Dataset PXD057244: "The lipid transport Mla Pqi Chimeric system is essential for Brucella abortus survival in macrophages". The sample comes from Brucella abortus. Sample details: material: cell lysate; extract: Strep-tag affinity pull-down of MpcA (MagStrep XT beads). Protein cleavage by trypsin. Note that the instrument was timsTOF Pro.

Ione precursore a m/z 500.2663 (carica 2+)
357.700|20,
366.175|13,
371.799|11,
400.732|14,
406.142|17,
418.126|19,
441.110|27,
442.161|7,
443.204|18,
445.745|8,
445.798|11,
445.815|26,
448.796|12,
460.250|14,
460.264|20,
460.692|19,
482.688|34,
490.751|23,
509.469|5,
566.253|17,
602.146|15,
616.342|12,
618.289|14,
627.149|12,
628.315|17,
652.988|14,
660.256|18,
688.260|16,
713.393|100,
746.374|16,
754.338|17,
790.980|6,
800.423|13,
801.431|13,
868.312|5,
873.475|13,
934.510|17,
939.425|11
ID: AGASPGVIDGR (prob. 0.90)
Modified residues: none
Calculated mass: 998.5145 Da
Mass error: +3.5 ppm
Explained intensity: 25%
Bonds covered: 4 of 10
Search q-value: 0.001
Protein: L,D-TPase catalytic domain-containing protein (BruAb1_1841, Q57B29)
Neutral mass: 998.518 Da
Residues the ladder does not order: A1-A3, G6-V7, I8-R11
Annotation: b5-H2O at 366.18, y4 at 460.25, y6 at 616.34, y7 at 713.39, y8 at 800.42, y8+i at 801.43